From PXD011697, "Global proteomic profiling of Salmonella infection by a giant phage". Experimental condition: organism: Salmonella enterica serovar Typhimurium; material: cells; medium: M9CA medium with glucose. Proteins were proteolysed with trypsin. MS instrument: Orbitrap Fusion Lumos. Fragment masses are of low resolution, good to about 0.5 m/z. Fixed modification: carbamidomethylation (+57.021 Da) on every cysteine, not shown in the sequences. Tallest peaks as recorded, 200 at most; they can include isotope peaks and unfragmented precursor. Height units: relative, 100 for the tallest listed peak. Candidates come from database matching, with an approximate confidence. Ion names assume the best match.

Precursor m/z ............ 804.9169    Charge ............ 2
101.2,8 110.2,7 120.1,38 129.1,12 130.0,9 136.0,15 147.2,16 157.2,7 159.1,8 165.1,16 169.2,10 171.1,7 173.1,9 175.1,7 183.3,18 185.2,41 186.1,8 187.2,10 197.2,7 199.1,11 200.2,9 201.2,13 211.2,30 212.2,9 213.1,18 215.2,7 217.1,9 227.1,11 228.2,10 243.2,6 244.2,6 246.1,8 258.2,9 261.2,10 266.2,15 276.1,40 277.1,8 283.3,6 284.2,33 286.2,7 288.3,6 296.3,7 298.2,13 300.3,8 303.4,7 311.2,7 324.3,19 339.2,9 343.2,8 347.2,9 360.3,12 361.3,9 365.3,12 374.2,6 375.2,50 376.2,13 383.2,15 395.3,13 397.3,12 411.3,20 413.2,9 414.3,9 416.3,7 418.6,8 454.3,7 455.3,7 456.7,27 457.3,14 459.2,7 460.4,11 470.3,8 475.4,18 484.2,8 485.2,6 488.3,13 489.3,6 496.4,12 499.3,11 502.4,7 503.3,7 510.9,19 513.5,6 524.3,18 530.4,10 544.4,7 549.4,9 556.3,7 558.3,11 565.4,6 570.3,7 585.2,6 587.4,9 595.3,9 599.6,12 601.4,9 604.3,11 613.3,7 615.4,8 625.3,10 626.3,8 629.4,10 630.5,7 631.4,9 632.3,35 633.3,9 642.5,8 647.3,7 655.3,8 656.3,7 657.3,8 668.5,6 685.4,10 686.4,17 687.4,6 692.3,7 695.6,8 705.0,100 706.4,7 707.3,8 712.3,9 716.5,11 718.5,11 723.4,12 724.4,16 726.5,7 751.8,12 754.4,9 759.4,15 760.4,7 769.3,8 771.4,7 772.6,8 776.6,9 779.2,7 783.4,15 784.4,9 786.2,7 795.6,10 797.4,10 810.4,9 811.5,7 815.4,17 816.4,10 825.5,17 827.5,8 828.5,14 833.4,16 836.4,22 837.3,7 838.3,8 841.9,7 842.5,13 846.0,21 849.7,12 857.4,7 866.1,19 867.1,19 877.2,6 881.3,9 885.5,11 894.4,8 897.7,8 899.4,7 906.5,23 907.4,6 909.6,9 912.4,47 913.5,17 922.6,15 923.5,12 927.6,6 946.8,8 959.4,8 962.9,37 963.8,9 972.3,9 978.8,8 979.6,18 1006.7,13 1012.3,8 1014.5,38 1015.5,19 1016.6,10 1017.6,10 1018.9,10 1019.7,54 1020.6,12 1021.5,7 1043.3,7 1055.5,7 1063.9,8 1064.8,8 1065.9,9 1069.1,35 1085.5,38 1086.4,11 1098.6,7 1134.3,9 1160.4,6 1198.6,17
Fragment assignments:
y12++: 705.0
y9: 1085.5
y8: 1014.5
y2: 284.2
b4: 411.3
y8 13C: 1015.5
b5: 524.3
y10: 1198.6
y1: 147.2
b7: 724.4
y2-H2O: 266.2
b3: 298.2
b2: 201.2
y1-H2O: 129.1
y4 or a5: 496.4
y3: 397.3
y7: 885.5
y9 13C: 1086.4
y5: 625.3
y6: 754.4
b6: 595.3
a2: 173.1
imm(H): 110.2
b7-H2O: 706.4
Proposed peptide: AEPLIAEMEEVIHK (prob. 99%)
Mods: none
Formula: C71H117N17O23S
Theoretical neutral mass: 1607.8229 Da
Intensity explained: 18%
Cleavages seen: 11 of 13
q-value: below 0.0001